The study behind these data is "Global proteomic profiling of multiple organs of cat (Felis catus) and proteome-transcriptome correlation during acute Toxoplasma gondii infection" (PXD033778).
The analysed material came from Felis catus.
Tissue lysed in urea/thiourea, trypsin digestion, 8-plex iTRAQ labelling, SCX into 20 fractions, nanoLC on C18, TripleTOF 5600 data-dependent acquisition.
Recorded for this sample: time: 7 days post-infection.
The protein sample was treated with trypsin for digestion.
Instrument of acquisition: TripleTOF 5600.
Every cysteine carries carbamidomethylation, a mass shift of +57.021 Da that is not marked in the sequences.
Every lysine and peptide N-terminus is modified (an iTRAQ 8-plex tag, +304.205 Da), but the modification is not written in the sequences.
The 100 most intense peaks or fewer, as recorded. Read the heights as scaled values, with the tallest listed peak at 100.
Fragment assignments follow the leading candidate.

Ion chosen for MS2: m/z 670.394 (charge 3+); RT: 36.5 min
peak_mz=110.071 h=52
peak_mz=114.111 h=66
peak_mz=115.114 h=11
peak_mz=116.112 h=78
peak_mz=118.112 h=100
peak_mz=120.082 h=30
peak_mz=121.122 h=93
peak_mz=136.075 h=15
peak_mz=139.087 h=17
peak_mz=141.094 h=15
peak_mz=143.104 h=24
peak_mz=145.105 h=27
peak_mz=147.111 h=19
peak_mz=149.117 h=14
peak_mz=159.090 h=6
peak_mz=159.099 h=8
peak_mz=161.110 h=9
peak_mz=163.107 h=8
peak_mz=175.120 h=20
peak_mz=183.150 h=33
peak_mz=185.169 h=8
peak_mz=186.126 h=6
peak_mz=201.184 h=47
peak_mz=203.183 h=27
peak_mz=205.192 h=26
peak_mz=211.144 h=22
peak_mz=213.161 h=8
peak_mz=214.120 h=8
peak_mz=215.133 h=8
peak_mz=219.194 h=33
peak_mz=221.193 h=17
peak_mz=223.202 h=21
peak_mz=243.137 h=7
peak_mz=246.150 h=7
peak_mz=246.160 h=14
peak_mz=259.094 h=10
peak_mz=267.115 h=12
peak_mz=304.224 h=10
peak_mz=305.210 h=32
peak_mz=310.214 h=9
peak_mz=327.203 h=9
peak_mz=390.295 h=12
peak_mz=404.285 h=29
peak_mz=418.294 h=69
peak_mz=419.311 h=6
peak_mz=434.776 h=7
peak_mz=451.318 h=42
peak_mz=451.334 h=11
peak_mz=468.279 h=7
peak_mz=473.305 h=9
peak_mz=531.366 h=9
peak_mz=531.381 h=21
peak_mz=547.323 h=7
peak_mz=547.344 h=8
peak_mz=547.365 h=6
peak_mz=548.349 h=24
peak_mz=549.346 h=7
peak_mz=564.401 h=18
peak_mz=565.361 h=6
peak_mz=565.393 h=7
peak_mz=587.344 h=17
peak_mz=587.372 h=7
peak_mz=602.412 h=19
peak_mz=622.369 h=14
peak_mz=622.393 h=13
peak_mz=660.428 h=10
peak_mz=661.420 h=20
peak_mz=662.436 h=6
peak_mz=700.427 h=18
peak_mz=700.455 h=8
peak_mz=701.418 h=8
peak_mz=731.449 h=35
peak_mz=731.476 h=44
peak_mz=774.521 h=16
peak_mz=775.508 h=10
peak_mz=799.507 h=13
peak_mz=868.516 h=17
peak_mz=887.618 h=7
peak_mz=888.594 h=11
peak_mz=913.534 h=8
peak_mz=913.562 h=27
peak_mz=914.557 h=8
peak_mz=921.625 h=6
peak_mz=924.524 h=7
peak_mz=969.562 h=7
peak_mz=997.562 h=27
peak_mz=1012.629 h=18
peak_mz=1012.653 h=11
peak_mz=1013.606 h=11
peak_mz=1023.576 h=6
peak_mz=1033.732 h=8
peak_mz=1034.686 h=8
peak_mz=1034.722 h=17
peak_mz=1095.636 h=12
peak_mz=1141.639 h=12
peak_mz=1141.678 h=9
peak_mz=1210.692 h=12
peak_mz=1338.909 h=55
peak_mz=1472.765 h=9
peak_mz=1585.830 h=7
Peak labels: 175.120 (y1 +R), 246.160 (y2 +A), 587.344 (y5 +VLE), 700.427 (y6 +L), 799.507 (y7 +V), 913.534 (y8 +N), 1012.629 (y9 +V), 1141.639 (y10 +E), 418.294 (b1 +L), 531.381 (b2 +L), 602.412 (b3 +A), 731.449 (b4 +E), 868.516 (b5 +H), 997.562 (b6 +E), 1210.692 (b8 +VN), 390.295 (a1), 969.562 (a6), 327.203 (int. NVL), 110.071 (immonium H), 305.210 (whole tag), 114.111 (tag reporter), 115.114 (tag reporter), 116.112 (tag reporter), 118.112 (tag reporter), 121.122 (tag reporter)
Interpretation: LLAEHEVNVLVLEAR
Match probability: 0.99
Alternative assignments: none
Molecular formula: C83[13C]7H153N24[15N]O26
Explained intensity: 42%
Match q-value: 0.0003
Species: Felis catus
Measured neutral mass: 2008.160 Da
Order taken from the database: V11-E13